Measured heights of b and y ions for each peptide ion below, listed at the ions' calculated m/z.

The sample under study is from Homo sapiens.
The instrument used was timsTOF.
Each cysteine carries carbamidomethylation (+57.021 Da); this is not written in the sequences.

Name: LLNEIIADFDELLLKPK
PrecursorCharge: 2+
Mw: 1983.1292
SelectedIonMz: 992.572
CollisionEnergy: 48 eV
mzs: [244.166, 470.261, 767.466, 882.493, 955.582, 1217.678, 1288.715, 1401.799]
intensities: [100, 68, 54, 52, 30, 23, 26, 44]
label: ["y2", "b4", "b7", "b8", "y8", "y10", "y11", "y12"]

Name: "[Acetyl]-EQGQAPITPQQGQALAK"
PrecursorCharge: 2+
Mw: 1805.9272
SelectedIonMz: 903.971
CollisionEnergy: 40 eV
mzs: [300.119, 331.234, 485.199, 556.236, 587.351, 715.410, 867.421, 940.521, 1041.569, 1251.706, 1322.743]
intensities: [95, 45, 100, 81, 92, 60, 49, 76, 51, 73, 61]
label: ["b2", "y3", "b4", "b5", "y6", "y7", "b8", "y9", "y10", "y12", "y13"]

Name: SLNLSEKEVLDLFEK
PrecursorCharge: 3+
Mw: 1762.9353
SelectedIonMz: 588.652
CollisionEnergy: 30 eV
mzs: [276.155, 315.166, 423.224, 536.308, 651.335, 668.853, 725.395, 764.419, 772.420, 782.417, 863.487, 901.463, 992.530]
intensities: [46, 92, 99, 42, 42, 100, 92, 52, 33, 93, 36, 61, 23]
label: ["y2", "b3", "y3", "y4", "y5", "y11 2+", "y12 2+", "y6", "b7", "y13 2+", "y7", "b8", "y8"]

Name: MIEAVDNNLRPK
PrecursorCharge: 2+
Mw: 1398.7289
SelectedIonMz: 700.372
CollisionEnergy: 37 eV
mzs: [245.132, 374.174, 400.267, 445.212, 513.351, 544.280, 627.394, 659.307, 741.437, 856.464, 887.393, 955.532, 1000.477, 1026.569, 1155.612, 1156.578, 1268.696]
intensities: [33, 31, 22, 53, 25, 19, 58, 21, 61, 100, 28, 21, 31, 45, 24, 14, 23]
label: ["b2", "b3", "y3", "b4", "y4", "b5", "y5", "b6", "y6", "y7", "b8", "y8", "b9", "y9", "y10", "b10", "y11"]

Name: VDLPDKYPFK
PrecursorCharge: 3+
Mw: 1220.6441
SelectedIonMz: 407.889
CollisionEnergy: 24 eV
mzs: [391.234, 447.740, 504.282, 554.297, 561.795, 682.392, 797.419, 894.472]
intensities: [65, 25, 100, 35, 55, 27, 45, 51]
label: ["y3", "y7 2+", "y8 2+", "y4", "y9 2+", "y5", "y6", "y7"]

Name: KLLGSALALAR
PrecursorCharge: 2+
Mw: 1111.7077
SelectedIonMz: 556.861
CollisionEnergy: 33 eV
mzs: [242.186, 246.156, 355.270, 430.277, 499.324, 543.361, 570.361, 614.398, 683.445, 701.430, 754.482, 758.452, 867.566, 871.536, 938.603, 984.620]
intensities: [4, 5, 7, 14, 6, 7, 12, 34, 7, 12, 5, 77, 2, 100, 5, 42]
label: ["b2", "y2", "b3", "y4", "b5", "y5", "b6", "y6", "b7", "y7", "b8", "y8", "b9", "y9", "b10", "y10"]

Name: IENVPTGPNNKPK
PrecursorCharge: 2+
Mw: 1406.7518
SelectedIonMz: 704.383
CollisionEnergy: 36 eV
mzs: [243.134, 357.177, 456.245, 697.399, 711.367, 754.421, 922.463, 952.521, 1051.589, 1165.632]
intensities: [100, 46, 41, 29, 44, 19, 36, 59, 69, 24]
label: ["b2", "b3", "b4", "y6", "b7", "y7", "b9", "y9", "y10", "y11"]

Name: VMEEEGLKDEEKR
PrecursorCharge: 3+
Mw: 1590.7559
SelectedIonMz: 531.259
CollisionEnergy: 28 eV
mzs: [231.116, 303.214, 338.667, 360.159, 402.714, 432.257, 487.767, 489.201, 552.288, 561.299, 616.810, 618.244, 645.282, 676.326, 681.331, 709.329, 746.851, 804.421, 917.505, 974.527, 1031.471, 1103.569, 1232.612]
intensities: [5, 10, 14, 10, 10, 9, 17, 5, 14, 4, 14, 6, 8, 8, 55, 4, 100, 10, 5, 6, 6, 5, 7]
label: ["b2", "y2", "y5 2+", "b3", "y6 2+", "y3", "y8 2+", "b4", "y9 2+", "y4", "y10 2+", "b5", "b11 2+", "y5", "y11 2+", "b12 2+", "y12 2+", "y6", "y7", "y8", "b9", "y9", "y10"]

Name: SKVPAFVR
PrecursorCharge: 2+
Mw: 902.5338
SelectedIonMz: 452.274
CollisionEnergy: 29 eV
mzs: [216.134, 315.203, 412.255, 421.256, 483.293, 492.293, 589.346, 688.414, 729.429, 816.509]
intensities: [7, 22, 16, 11, 21, 17, 100, 14, 13, 8]
label: ["b2", "b3", "b4", "y3", "b5", "y4", "y5", "y6", "b7", "y7"]

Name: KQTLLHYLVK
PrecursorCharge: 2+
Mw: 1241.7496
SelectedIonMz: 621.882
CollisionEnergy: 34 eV
mzs: [246.181, 257.161, 358.208, 359.265, 471.293, 522.329, 584.377, 659.388, 721.436, 772.472, 884.499, 885.556, 986.603, 997.583, 1096.651, 1114.662]
intensities: [26, 47, 62, 31, 40, 42, 46, 57, 61, 41, 31, 55, 100, 23, 80, 27]
label: ["y2", "b2", "b3", "y3", "b4", "y4", "b5", "y5", "b6", "y6", "b7", "y7", "y8", "b8", "b9", "y9"]

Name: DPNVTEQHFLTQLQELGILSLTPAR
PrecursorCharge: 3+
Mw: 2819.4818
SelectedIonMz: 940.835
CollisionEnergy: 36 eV
mzs: [444.257, 557.341, 644.373, 757.457, 762.378, 870.541, 927.562, 975.981, 1132.582, 1282.606]
intensities: [75, 79, 100, 46, 63, 58, 48, 59, 75, 32]
label: ["y4", "y5", "y6", "y7", "b13 2+", "y8", "y9", "b17 2+", "b20 2+", "b11"]

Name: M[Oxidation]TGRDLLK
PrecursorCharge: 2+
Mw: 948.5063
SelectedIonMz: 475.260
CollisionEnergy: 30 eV
mzs: [260.197, 373.281, 462.213, 488.308, 577.240, 690.324, 803.408]
intensities: [5, 6, 8, 3, 100, 19, 4]
label: ["y2", "y3", "b4", "y4", "b5", "b6", "b7"]

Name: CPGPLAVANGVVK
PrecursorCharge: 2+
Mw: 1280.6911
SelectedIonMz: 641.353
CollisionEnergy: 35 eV
mzs: [315.112, 402.271, 525.249, 587.351, 596.286, 686.420, 757.457, 967.594, 1024.615]
intensities: [45, 56, 25, 100, 36, 37, 47, 38, 21]
label: ["b3", "y4", "b5", "y6", "b6", "y7", "y8", "y10", "y11"]